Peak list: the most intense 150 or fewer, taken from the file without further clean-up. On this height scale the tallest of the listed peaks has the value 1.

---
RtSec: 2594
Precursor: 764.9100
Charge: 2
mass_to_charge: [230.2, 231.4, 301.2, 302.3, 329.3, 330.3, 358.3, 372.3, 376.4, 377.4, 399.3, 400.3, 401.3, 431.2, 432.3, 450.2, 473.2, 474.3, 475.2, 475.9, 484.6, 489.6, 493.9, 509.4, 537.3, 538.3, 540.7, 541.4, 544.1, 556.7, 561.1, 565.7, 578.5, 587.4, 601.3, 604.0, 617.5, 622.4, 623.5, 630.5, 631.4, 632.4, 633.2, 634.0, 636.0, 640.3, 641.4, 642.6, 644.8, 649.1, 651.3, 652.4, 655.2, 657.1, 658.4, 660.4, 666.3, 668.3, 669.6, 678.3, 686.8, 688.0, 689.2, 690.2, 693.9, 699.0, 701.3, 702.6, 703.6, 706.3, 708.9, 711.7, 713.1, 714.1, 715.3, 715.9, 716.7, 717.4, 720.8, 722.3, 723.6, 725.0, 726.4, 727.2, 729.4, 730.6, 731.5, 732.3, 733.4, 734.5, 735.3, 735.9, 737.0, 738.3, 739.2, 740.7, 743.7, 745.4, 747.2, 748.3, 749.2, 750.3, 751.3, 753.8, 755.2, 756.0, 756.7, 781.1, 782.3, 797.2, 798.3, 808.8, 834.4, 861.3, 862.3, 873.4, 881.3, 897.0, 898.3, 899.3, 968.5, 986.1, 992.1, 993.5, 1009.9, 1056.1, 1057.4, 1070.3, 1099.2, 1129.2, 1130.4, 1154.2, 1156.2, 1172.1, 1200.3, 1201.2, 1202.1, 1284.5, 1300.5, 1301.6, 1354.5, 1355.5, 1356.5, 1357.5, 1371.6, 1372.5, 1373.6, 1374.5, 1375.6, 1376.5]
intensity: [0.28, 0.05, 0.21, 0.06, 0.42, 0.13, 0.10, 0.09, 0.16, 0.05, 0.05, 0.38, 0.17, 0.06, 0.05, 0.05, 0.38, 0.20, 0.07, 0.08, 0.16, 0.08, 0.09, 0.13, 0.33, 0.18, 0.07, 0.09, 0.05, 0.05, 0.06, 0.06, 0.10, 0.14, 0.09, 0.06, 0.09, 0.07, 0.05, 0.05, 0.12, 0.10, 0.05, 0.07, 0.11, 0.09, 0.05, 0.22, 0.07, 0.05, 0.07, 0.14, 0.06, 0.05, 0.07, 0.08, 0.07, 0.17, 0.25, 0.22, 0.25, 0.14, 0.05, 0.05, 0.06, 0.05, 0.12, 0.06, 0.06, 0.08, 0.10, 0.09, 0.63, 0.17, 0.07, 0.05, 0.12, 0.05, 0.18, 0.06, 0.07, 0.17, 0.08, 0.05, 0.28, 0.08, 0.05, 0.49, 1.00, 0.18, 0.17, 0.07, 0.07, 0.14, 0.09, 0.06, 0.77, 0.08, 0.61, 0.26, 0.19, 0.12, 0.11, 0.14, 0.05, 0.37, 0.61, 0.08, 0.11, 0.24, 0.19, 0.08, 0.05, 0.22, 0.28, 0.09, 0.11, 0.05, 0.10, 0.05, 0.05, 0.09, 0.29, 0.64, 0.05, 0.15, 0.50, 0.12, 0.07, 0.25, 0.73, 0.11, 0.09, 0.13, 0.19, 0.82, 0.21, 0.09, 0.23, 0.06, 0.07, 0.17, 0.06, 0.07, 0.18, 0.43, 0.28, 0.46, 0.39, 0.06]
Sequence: [+229.1629]-VAHMETSLGQAR, probability 0.99
Molecular formula: C61[13C]4H110N19[15N]O20S
Theoretical neutral mass: 1527.8031 Da
Intensity explained: 17%
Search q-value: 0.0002
Source protein: Nestin (NES, P48681)
Residues: 197-208
Precursor neutral mass: 1527.805 Da
Residues the ladder does not order: G9-A11
Labelled peaks: 431.2 -> y4, 544.1 -> y5 +L, 631.4 -> y6 +S, 732.3 -> y7 +T, 861.3 -> y8 +E, 329.3 -> b1 +[+229.1629]-V, 400.3 -> b2 +A, 537.3 -> b3 +H, 668.3 -> b4 +M, 797.2 -> b5 +E, 898.3 -> b6 +T, 1354.5 -> b11, 301.2 -> a1, 372.3 -> a2, 509.4 -> a3, 640.3 -> a4, 756.0 -> parent-H2O²⁺, 756.7 -> parent-NH3²⁺, 899.3 -> b6+i

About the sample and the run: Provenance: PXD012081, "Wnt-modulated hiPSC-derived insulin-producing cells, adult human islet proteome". The sample was prepared from Homo sapiens. Recorded for this sample: run type: fraction series; material: hiPSC-derived pancreatic endocrine cells and adult pancreatic islets (mixed in TMT pool); extract: basic pH reversed-phase peptide fraction. The proteins underwent trypsin digestion. Spectra were recorded on Orbitrap Fusion using CID fragmentation. Low-resolution MS/MS; allow 0.5 m/z on fragment masses.